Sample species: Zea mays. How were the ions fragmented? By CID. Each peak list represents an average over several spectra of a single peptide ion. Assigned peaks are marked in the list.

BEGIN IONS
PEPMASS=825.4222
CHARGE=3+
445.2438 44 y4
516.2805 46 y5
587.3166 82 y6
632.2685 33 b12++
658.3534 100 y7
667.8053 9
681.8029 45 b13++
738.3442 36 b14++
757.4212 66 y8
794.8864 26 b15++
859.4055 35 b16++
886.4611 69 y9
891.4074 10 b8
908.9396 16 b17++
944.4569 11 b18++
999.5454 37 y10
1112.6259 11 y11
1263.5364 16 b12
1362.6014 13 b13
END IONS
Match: EVEDHPALGEGEVLLEVAAAGVNR
Reliability: 90%
Mods: none; Theoretical neutral mass: 2473.2449 Da; Backbone bonds with an ion: 10 of 23; Order not shown by the fragments: E1-L8, G9-E12, G21-R24